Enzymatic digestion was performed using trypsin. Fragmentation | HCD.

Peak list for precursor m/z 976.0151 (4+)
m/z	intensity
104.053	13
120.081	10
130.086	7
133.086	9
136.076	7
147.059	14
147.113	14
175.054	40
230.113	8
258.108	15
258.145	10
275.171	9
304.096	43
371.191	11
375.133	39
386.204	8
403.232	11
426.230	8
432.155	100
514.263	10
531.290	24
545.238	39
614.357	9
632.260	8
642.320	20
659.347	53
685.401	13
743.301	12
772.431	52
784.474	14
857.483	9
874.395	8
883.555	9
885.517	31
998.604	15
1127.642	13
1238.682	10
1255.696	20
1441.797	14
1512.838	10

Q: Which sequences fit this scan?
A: [Carbamyl]-MEAGLSELSGSVAQTVTQLQTTLASVQELLIQQQQK - very strong

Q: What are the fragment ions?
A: 432.155 (b(4)); 659.347 (y(5)); 772.431 (y(6)); 304.096 (b(2)); 175.054 (b(1)); 545.238 (b(5)); 375.133 (b(3)); 885.517 (y(7)); 531.290 (y(4)); 1255.696 (y(10)); 642.320 (y(5)-NH3); 998.604 (y(8)); 258.108 (QE internal); 147.059 (a(1)); 1441.797 (y(12)); 147.113 (y(1)); 1127.642 (y(9)); 104.053 (imm M); 743.301 (b(7)-H2O); 371.191 (QEL internal); 403.232 (y(3)); 1512.838 (y(13)); 258.145 (y(2)-NH3); 514.263 (y(4)-NH3); 1238.682 (y(10)-NH3); 275.171 (y(2)); 874.395 (b(8)); 386.204 (y(3)-NH3); 230.113 (QT internal); 130.086 (y(1)-NH3)

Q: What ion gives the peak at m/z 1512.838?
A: mz=1512.838; ion=y(13); description=the last 13 residues (ASVQELLIQQQQK), charge 1+

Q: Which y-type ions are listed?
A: y1, y2, y3, y4, y5, y6, y7, y8, y9, y10, y12 and y13.

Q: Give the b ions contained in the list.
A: b1, b2, b3, b4, b5 and b8.

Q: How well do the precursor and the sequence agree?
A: From the calculated m/z, 976.0110, an error of +4.2 ppm follows.